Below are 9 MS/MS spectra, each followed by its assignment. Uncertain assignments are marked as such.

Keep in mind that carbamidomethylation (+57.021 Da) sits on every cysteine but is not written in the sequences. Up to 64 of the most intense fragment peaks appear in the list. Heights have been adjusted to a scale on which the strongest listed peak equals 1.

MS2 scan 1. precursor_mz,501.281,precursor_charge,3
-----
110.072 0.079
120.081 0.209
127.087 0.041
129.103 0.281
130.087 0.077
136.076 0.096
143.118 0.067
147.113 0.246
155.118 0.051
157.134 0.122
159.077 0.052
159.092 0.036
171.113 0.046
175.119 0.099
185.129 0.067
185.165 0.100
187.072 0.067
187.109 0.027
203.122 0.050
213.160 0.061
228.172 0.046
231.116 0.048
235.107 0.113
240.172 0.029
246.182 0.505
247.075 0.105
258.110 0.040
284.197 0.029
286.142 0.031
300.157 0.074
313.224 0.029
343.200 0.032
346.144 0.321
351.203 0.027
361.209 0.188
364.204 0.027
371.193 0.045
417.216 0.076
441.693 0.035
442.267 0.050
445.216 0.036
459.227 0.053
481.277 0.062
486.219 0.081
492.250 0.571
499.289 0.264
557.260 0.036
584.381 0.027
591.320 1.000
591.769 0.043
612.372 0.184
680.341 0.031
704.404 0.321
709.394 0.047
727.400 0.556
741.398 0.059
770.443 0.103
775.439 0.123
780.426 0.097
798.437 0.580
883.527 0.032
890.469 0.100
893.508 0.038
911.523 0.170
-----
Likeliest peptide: KLAEGLDALVMDVK
Probability: 99%
Close rivals: none in contention
Bonds covered: 11 of 13
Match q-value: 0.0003
Stretches of unproven order: K1-A3
Interpreted peaks: {"y1": 147.11, "y2": 246.18, "y3": 361.21, "y4": 492.25, "y5": 591.32, "y6": 704.40, "y7": 775.44, "y8": 890.47, "b3": 313.22, "b4": 442.27, "b5": 499.29, "b6": 612.37, "b7": 727.40, "b7(2+)": 364.20, "b8": 798.44, "b9": 911.52, "y1-H2O": 129.10, "y1-NH3": 130.09, "y2-H2O": 228.17, "y3-H2O": 343.20, "b5-H2O": 481.28, "b7-H2O": 709.39, "b8-H2O": 780.43, "b9-H2O": 893.51, "a6": 584.38, "a8": 770.44, "a9": 883.53, "internal-GL-CO": 143.12, "internal-LA-CO": 157.13, "internal-EG-CO": 159.08, "internal-GL": 171.11, "internal-LA": 185.13, "internal-LV-CO": 185.17, "internal-EG": 187.07, "internal-VM-CO": 203.12, "internal-LV": 213.16, "internal-VM": 231.12, "internal-MD": 247.08, "internal-AEG": 258.11, "internal-ALV": 284.20, "internal-GLD": 286.14, "internal-EGL": 300.16, "internal-VMD": 346.14, "internal-LAEG": 371.19, "internal-VMDV": 445.22, "internal-LVMD": 459.23}

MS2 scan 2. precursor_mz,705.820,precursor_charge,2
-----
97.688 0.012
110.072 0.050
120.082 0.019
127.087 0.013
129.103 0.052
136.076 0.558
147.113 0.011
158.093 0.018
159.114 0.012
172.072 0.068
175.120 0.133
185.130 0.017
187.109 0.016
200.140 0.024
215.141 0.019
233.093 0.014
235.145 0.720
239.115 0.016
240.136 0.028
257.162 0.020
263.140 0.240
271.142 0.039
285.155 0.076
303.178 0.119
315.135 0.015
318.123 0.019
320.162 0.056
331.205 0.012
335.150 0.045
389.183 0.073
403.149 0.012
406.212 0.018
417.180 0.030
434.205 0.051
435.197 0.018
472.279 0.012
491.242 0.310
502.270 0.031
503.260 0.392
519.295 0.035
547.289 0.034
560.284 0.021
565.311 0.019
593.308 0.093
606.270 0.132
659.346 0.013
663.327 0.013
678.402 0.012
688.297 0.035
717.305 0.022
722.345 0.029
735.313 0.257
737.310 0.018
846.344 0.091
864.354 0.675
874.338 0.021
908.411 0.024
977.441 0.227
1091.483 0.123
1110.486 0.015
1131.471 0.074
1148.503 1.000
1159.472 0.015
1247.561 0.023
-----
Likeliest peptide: YVGNIEEDGVCR
Probability: 99%
Close rivals: none in contention
Bonds covered: 9 of 11
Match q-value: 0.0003
Stretches of unproven order: Y1-V2, G9-V10
Interpreted peaks: {"y1": 175.12, "y2": 335.15, "y4": 491.24, "y5": 606.27, "y6": 735.31, "y7": 864.35, "y8": 977.44, "y9": 1091.48, "y10": 1148.50, "b2": 263.14, "b3": 320.16, "b4": 434.21, "b5": 547.29, "y1-NH3": 158.09, "y2-NH3": 318.12, "y6-H2O": 717.31, "y7-H2O": 846.34, "y10-NH3": 1131.47, "b4-NH3": 417.18, "a2": 235.15, "a4": 406.21, "a5": 519.30, "internal-GN": 172.07, "internal-VGN": 271.14, "internal-GNI": 285.16, "imm Y": 136.08}

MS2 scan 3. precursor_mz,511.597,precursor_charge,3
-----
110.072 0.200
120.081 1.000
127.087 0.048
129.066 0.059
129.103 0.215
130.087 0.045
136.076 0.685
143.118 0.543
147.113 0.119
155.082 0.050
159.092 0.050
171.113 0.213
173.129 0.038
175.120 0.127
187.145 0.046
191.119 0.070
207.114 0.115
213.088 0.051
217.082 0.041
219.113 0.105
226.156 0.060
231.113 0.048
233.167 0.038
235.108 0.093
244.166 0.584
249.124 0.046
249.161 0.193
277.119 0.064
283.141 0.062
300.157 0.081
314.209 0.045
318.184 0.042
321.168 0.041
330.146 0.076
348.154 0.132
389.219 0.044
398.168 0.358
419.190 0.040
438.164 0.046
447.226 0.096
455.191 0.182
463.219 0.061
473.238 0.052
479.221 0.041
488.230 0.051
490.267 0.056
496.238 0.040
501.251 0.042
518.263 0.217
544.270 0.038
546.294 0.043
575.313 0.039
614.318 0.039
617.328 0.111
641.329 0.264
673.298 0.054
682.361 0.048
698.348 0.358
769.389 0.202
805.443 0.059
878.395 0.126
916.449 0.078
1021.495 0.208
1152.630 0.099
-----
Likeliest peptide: AVEFAVFAGPANDPK
Probability: 99%
Close rivals: none in contention
Bonds covered: 12 of 14
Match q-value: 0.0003
Stretches of unproven order: A1-V2, N12-D13
Interpreted peaks: {"y1": 147.11, "y2": 244.17, "y4": 473.24, "y5": 544.27, "y6": 641.33, "y6(2+)": 321.17, "y7": 698.35, "y8": 769.39, "y9": 916.45, "b2": 171.11, "b3": 300.16, "b4": 447.23, "b5": 518.26, "b6": 617.33, "y1-H2O": 129.10, "y1-NH3": 130.09, "y2-H2O": 226.16, "a2": 143.12, "a5": 490.27, "internal-GP-CO": 127.09, "internal-AG": 129.07, "internal-GP": 155.08, "internal-FA-CO": 191.12, "internal-DP": 213.09, "internal-FA": 219.11, "internal-EF-CO": 249.12, "internal-EF": 277.12, "internal-PAN": 283.14, "internal-FAV": 318.18, "internal-EFA-H2O": 330.15, "internal-EFA": 348.15, "internal-AVFA": 389.22, "internal-PAND": 398.17, "imm F": 120.08}

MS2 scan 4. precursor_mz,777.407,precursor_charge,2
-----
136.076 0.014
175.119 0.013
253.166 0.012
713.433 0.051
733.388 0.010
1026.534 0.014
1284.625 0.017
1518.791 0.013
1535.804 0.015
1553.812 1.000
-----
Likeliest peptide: LREEFGVYAVASGR
Probability: 60%
Close rivals: none in contention
Interpreted peaks: {"y1": 175.12, "y10": 1026.53, "y12": 1284.63, "b2-NH3": 253.17, "precursor": 1553.81, "imm Y": 136.08}

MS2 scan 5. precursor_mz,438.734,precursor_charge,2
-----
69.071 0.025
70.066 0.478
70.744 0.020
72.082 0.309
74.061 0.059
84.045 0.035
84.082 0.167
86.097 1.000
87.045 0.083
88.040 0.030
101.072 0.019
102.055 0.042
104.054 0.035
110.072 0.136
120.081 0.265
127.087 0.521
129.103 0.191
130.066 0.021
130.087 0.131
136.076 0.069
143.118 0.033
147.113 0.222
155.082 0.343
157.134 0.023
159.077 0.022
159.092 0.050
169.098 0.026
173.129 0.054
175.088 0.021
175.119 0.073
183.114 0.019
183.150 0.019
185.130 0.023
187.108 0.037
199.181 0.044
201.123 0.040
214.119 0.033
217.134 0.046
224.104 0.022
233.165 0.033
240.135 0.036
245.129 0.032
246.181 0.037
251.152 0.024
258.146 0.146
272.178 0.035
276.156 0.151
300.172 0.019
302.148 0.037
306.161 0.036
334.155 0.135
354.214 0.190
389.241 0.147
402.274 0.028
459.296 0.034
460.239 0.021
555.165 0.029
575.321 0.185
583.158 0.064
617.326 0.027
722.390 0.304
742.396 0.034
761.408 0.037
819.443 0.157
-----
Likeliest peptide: GPFWIEK
Probability: 99%
Close rivals: none in contention
Bonds covered: 6 of 6
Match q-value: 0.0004
Stretches of unproven order: none
Interpreted peaks: {"y1": 147.11, "y2": 276.16, "y3": 389.24, "y4": 575.32, "y5": 722.39, "y6": 819.44, "b2": 155.08, "b3": 302.15, "y1-H2O": 129.10, "y1-NH3": 130.09, "y2-H2O": 258.15, "a2": 127.09, "internal-PF-CO": 217.13, "internal-PF": 245.13, "internal-WI-CO": 272.18, "internal-WI": 300.17, "internal-FW-CO": 306.16, "internal-FW": 334.16, "imm P": 70.07, "imm E-H2O": 84.05, "imm K-NH3": 84.08, "imm L/I": 86.10, "imm E": 102.06, "imm F": 120.08, "imm W": 159.09}

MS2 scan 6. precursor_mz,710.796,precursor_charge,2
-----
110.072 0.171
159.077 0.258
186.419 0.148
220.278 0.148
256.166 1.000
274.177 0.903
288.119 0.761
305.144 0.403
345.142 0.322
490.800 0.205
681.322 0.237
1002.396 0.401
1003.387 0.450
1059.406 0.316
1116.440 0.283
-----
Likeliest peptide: SEGASYYFLDPDG
Probability: 60%
Close rivals: none in contention
Interpreted peaks: {"y3": 288.12, "b4": 345.14}

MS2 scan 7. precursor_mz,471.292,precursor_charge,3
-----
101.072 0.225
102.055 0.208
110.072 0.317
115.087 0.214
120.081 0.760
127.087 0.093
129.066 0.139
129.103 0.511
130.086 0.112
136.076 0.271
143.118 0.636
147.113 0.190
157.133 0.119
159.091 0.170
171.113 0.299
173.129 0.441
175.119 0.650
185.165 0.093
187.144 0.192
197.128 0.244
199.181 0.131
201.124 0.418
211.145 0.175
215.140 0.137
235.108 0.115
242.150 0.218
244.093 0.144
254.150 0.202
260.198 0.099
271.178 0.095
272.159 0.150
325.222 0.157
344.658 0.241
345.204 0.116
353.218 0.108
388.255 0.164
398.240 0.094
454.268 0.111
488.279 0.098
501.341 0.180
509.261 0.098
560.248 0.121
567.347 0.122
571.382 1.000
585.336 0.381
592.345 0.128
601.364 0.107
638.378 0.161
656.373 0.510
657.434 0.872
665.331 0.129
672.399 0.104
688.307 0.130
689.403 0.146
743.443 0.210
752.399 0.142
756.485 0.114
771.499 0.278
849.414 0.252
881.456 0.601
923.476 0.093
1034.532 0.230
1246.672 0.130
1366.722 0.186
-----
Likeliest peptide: KASAGGLAVGVLGALK
Probability: 90%
Close rivals: none in contention
Bonds covered: 7 of 15
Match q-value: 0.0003
Stretches of unproven order: K1-L7, G10-V11, G13-A14
Interpreted peaks: {"y1": 147.11, "y2": 260.20, "y4": 388.26, "y5": 501.34, "y7": 657.43, "b7": 585.34, "b8": 656.37, "y1-H2O": 129.10, "y1-NH3": 130.09}

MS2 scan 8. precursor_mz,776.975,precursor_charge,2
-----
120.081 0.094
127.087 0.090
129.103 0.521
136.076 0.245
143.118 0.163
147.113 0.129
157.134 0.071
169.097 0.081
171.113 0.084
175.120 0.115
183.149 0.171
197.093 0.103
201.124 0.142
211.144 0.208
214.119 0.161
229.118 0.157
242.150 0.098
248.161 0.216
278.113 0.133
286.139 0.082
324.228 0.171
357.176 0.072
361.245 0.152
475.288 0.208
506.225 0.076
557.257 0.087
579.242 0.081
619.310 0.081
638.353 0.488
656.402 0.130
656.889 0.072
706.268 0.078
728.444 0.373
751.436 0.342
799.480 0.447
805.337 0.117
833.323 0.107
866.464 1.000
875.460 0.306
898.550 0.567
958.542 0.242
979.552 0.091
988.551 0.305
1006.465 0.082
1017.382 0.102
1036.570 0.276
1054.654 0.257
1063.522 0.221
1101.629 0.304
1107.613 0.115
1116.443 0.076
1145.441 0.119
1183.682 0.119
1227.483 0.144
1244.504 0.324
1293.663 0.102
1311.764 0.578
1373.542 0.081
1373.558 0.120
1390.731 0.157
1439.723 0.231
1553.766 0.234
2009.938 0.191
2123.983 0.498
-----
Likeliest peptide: LKPIILSDVSGALAR
Probability: 90%
Close rivals: none in contention
Bonds covered: 5 of 14
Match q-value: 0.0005
Stretches of unproven order: L1-K2, P3-I4, S7-A14
Interpreted peaks: {"y1": 175.12, "y9": 875.46, "y10": 988.55, "y11": 1101.63, "y13": 1311.76}

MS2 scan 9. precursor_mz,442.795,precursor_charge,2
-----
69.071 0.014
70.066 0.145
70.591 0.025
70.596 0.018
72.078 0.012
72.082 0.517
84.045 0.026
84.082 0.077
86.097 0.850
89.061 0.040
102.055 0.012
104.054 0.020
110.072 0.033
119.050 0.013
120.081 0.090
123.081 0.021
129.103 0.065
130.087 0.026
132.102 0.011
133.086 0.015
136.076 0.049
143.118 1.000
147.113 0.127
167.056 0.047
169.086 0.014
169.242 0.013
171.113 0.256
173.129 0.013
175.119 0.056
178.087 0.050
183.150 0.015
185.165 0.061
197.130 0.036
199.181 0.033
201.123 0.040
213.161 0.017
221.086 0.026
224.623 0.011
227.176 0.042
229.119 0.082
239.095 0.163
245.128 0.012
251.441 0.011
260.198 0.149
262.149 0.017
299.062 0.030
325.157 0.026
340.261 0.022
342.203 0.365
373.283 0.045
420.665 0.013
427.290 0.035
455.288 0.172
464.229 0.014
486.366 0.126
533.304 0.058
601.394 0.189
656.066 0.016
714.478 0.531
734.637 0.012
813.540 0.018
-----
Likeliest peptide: AVIDLLLK
Probability: 99%
Close rivals: none in contention
Bonds covered: 7 of 7
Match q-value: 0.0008
Stretches of unproven order: none
Interpreted peaks: {"y1": 147.11, "y2": 260.20, "y3": 373.28, "y4": 486.37, "y5": 601.39, "y6": 714.48, "y7": 813.54, "b2": 171.11, "y1-H2O": 129.10, "y1-NH3": 130.09, "a2": 143.12, "internal-VI-CO": 185.17, "internal-LL-CO": 199.18, "internal-ID-CO": 201.12, "internal-VI": 213.16, "internal-LL": 227.18, "internal-ID": 229.12, "internal-LLL": 340.26, "internal-IDL": 342.20, "internal-IDLL": 455.29, "imm V": 72.08, "imm K-NH3": 84.08, "imm L/I": 86.10}

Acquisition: The sample material stems from Enterobacter cloacae. Enzyme: trypsin. These spectra were measured on Q Exactive Plus. The peak lists were processed by MaxQuant, which moves fragments of known charge to their 1+ m/z.